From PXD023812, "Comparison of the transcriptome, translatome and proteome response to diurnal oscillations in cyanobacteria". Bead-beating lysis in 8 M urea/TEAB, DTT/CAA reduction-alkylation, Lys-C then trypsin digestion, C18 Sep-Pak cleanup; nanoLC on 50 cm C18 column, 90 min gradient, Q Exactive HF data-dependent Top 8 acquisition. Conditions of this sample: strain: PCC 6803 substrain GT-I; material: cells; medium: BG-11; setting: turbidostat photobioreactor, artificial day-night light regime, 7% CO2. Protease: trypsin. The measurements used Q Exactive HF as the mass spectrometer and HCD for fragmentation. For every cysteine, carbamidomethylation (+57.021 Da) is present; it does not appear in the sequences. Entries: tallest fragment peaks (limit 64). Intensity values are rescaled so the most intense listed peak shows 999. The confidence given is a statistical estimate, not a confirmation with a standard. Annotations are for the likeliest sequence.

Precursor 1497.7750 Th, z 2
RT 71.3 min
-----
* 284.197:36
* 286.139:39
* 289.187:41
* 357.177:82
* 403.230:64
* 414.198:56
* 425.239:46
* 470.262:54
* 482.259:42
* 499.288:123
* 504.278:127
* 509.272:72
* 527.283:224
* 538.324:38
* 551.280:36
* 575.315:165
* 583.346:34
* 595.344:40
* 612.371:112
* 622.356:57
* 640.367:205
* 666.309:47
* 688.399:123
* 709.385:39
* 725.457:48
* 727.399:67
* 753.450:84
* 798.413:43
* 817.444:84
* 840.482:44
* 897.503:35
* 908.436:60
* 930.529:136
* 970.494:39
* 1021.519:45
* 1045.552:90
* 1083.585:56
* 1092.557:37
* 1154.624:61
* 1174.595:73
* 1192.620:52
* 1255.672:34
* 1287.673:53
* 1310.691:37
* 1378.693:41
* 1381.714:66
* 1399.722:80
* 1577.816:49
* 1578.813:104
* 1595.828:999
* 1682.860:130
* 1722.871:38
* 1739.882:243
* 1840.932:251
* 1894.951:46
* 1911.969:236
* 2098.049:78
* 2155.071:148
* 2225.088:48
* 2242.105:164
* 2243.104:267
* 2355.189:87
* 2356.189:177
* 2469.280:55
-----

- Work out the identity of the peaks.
  y3: 289.187
y4: 403.230
y5: 504.278
y6: 575.315
y7: 688.399
y8: 817.444
y9: 930.529
y10: 1045.552
y11: 1174.595
y12: 1287.673
y15: 1595.828
y15^2: 798.413
y16: 1682.860
y17: 1739.882
y18: 1840.932
y19: 1911.969
y20: 2098.049
y21: 2155.071
y22: 2242.105
y23: 2355.189
b4: 357.177
b5: 414.198
b6: 527.283
b7: 640.367
b8: 753.450
b9: 840.482
b10: 897.503
b11: 1083.585
b12: 1154.624
b13: 1255.672
b15: 1399.722
y15-H2O: 1577.816
y15-NH3: 1578.813
y19-NH3: 1894.951
y22-NH3: 2225.088
y26-H2O^2: 1310.691
b6-H2O: 509.272
b7-H2O: 622.356
b15-H2O: 1381.714
a6: 499.288
a7: 612.371
a8: 725.457
internal-GII: 284.197
internal-DGI: 286.139
internal-PPNLE: 551.280
internal-PPNLED: 666.309
y22 iso1: 2243.104
y23 iso1: 2356.189

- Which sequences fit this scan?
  {"GLADGIILSGWATGSPPNLEDLELATNAAK": "99%"}

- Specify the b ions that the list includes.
  b4, b5, b6, b7, b8, b9, b10, b11, b12, b13 and b15.

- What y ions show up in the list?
  y3, y4, y5, y6, y7, y8, y9, y10, y11, y12, y15, y16, y17, y18, y19, y20, y21, y22 and y23.

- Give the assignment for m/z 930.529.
  The signal at m/z 930.529 is annotated y9: the last 9 residues (LELATNAAK), charge 1+.

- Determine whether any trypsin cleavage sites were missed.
  Missed cleavages: none.